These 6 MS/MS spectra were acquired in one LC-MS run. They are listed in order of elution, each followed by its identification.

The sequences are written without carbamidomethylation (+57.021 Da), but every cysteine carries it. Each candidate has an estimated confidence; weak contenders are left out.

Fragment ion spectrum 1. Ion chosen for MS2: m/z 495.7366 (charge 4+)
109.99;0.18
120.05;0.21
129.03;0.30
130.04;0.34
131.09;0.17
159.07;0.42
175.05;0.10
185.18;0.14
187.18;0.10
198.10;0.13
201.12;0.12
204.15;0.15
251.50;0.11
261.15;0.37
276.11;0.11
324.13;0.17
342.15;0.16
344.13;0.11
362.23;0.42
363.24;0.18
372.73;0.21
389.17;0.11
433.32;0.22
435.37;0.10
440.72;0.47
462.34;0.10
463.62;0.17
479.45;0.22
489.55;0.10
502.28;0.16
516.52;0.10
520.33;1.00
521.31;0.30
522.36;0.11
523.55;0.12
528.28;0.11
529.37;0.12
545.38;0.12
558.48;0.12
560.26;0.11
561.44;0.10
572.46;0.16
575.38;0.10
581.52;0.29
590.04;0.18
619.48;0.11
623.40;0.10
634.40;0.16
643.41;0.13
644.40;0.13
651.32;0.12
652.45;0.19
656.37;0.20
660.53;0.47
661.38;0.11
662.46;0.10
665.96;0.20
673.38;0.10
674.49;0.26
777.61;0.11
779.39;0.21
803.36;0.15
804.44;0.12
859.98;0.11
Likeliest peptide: GFHGEQFKDDWLSATGGK
ID confidence: 99%
Monoisotopic mass: 1978.9173 Da; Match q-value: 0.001
Peak assignments: {"immonium H": 109.99, "immonium F": 120.05, "immonium W": 159.07, "b2-H2O or y2-NH3": 187.18, "y2": 204.15, "y3": 261.15, "b3": 342.15, "y4": 362.23, "y5": 433.32, "y6-H2O": 502.28, "y6": 520.33, "y6 iso1": 521.31, "b5": 528.28, "b10^2": 581.52, "b6": 656.37, "b11^2": 674.49, "b7": 803.36}

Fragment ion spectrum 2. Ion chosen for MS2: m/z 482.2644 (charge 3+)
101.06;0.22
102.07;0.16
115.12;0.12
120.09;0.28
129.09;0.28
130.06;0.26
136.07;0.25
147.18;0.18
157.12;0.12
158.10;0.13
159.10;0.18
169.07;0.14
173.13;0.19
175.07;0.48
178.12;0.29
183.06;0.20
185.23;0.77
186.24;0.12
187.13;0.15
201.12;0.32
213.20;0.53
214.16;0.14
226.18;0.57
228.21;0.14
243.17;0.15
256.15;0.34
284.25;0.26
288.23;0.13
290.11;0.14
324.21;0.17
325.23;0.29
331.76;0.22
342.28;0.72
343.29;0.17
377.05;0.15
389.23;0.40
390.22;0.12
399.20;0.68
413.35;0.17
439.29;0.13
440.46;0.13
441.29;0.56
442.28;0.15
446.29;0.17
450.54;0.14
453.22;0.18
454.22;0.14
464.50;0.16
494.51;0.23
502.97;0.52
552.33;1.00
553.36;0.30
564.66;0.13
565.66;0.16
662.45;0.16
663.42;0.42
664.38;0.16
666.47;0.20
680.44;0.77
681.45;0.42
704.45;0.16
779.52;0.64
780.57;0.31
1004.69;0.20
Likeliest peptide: VIEVPQVQYVDR
ID confidence: 99%
Monoisotopic mass: 1443.7722 Da; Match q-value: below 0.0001
Peak assignments: {"immonium Y": 136.07, "y1-H2O": 157.12, "y1-NH3": 158.10, "y1": 175.07, "a2": 185.23, "b2": 213.20, "y2": 290.11, "b3-H2O": 324.21, "b3": 342.28, "y3": 389.23, "a4": 413.35, "b4": 441.29, "b4 iso1": 442.28, "y8^2": 502.97, "y4": 552.33, "y4 iso1": 553.36, "b6": 666.47, "y5": 680.44, "y5 iso1": 681.45, "y6": 779.52, "y6 iso1": 780.57, "y8": 1004.69}

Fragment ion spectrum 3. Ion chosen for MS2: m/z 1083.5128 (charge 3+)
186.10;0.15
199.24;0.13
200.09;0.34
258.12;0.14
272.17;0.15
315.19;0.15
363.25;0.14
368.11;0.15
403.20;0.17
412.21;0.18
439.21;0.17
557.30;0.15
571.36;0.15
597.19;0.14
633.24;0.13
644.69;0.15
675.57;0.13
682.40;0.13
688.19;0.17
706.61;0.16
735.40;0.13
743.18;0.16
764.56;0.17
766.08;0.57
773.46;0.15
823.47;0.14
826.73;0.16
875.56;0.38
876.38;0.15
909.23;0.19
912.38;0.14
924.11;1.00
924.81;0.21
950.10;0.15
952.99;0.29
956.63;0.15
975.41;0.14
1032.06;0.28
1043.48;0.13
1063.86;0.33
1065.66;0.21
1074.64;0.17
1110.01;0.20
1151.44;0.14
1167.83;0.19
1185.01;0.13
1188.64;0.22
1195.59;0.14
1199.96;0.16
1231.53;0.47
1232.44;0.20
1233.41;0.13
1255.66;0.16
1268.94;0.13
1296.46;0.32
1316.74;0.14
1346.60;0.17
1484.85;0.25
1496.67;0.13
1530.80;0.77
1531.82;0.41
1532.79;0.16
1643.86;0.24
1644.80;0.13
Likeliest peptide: GAAAGETTEAGDGVSAFLLPSDEKENQEAANAK
ID confidence: 90%
Monoisotopic mass: 3247.5117 Da; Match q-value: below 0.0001
Peak assignments: {"b3": 200.09, "y3-NH3": 315.19, "y4": 403.20, "b6-H2O": 439.21, "y19^3": 688.19, "y14^2": 766.08, "y21^2": 1110.01, "y23^2": 1195.59, "y11": 1231.53, "y11 iso1": 1232.44, "y12": 1346.60, "y14": 1530.80, "y14 iso1": 1531.82, "y15": 1643.86, "y15 iso1": 1644.80}

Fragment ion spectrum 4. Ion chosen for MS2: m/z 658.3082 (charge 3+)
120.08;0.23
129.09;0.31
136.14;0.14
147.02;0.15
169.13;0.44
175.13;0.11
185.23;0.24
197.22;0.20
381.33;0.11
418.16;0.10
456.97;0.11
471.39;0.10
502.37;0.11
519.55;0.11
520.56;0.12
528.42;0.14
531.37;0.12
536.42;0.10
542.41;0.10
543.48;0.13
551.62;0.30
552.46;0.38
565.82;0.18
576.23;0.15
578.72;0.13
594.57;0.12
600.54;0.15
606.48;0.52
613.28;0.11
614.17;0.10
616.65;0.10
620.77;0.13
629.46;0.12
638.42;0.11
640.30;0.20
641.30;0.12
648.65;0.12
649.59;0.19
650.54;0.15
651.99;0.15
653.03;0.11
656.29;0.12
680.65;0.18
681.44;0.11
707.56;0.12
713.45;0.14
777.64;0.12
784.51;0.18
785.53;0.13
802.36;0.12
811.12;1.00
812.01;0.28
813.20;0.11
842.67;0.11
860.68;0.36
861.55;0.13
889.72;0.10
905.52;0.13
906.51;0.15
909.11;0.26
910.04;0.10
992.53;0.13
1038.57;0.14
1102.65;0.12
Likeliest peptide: GVPVGGFTEHSDFDFSFK
ID confidence: 99%
Monoisotopic mass: 1971.9003 Da; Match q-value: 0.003
Peak assignments: {"immonium F": 120.08, "a2 or y1-H2O": 129.09, "y1": 147.02, "y3": 381.33, "y4": 528.42, "y16^3": 606.48, "y11^2": 680.65, "y14^2": 811.12, "y15^2": 860.68, "y7": 905.52, "y16^2": 909.11, "y8": 992.53}

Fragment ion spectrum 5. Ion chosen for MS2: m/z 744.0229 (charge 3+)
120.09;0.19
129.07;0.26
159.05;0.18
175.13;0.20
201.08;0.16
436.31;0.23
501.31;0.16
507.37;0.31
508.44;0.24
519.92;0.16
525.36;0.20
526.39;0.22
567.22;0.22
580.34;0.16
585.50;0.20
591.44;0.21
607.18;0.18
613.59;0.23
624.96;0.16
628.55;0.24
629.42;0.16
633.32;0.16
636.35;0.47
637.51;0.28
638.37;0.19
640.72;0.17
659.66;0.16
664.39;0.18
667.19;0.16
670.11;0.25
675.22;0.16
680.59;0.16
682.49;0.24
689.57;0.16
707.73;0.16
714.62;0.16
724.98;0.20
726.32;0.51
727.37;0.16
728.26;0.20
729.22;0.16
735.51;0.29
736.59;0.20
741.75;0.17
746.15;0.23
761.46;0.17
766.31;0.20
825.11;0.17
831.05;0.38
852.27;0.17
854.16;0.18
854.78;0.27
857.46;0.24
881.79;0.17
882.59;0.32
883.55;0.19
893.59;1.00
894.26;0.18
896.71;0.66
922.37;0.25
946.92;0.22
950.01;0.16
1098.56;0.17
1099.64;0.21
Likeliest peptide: SAASLLLAEEM[+15.9949]SEFVEASSSR
ID confidence: 90%
Monoisotopic mass: 2229.0471 Da; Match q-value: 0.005
Peak assignments: {"immonium F": 120.09, "y1": 175.13, "y4": 436.31, "y5": 507.37, "b6-H2O": 525.36, "b11^2": 567.22, "a7": 628.55, "y6": 636.35, "b13^2": 675.22, "y7": 735.51, "y8": 882.59, "y8 iso1": 883.55, "y10": 1098.56}

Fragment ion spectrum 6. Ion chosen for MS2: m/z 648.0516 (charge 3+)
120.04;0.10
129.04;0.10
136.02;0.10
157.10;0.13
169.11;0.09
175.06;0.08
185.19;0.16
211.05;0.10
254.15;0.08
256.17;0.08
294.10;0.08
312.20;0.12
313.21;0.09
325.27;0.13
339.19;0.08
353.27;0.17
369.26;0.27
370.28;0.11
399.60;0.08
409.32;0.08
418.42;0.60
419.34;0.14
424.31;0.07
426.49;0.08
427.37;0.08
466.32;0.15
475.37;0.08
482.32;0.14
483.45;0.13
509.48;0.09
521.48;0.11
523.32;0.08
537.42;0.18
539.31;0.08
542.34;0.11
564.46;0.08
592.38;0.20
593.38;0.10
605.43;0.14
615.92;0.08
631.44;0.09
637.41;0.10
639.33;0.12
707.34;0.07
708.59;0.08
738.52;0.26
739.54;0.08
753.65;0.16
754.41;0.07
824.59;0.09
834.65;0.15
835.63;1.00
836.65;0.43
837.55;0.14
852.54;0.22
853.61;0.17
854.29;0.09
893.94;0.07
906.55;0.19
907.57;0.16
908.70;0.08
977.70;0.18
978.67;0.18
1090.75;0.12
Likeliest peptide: ESLGLPVGVIAAPPVLGGAPK
ID confidence: 90%
Monoisotopic mass: 1941.1299 Da; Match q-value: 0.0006
Peak assignments: {"b3-H2O": 312.20, "b4-H2O": 369.26, "y9^2": 418.42, "b5-H2O": 482.32, "y6": 542.34, "y8": 738.52, "y8 iso1": 739.54, "b8": 753.65, "a9": 824.59, "b9-H2O": 834.65, "y9": 835.63, "y9 iso1": 836.65, "b9": 852.54, "y10": 906.55, "y11": 977.70, "y12": 1090.75}

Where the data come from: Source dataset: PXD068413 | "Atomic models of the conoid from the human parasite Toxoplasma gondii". The sample comes from Toxoplasma gondii. Proteolysis: trypsin. Instrument: Orbitrap Eclipse. The fragment scans are low resolution (about ±0.5 m/z).